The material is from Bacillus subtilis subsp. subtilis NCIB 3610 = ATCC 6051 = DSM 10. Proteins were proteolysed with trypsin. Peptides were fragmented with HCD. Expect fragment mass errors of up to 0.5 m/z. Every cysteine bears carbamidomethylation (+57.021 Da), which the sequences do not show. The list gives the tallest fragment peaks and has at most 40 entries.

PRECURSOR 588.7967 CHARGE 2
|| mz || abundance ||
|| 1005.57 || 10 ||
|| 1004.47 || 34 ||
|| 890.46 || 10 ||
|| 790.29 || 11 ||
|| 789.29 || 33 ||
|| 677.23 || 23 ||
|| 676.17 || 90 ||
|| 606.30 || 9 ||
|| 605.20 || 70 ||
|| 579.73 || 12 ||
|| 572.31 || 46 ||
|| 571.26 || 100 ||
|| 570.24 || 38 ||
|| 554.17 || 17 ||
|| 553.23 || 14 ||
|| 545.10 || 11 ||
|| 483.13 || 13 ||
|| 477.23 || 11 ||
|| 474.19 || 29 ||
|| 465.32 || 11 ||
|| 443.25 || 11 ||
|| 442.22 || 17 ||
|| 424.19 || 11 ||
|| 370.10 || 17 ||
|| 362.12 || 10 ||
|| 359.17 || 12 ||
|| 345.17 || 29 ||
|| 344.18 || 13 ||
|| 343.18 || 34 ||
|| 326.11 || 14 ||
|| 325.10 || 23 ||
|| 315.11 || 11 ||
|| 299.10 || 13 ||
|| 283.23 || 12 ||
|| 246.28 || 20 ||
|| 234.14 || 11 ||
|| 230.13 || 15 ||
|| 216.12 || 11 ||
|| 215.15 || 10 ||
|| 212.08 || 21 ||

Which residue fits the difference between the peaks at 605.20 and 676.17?
That is a gap of 70.97, so it matches alanine (A) (residue mass 71.04).

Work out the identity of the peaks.
234.14 = y_2 +SK | 362.12 = y_3 +Q | 477.23 = y_4 +D | 605.20 = y_6 +GA | 676.17 = y_7 +A | 789.29 = y_8 +I | 890.46 = y_9 +T | 474.19 = y_10^2+ +G | 1004.47 = y_11 +G | 553.23 = y_12^2+ +T | 230.13 = b_3 +ATG | 216.12 = y_2-18 | 345.17 = y_3-17 | 212.08 = b_3-18 | 370.10 = b_5-18 | 483.13 = b_6-18 | 554.17 = b_7-18 | 579.73 = prec-18^2+ | 606.30 = y_6 13C | 677.23 = y_7 13C | 790.29 = y_8 13C | 1005.57 = y_11 13C

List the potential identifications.
ATGGTIAGADQSK
Confidence: near certain, 99%

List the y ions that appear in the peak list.
y2, y3, y4, y6, y7, y8, y9, y10, y11 and y12.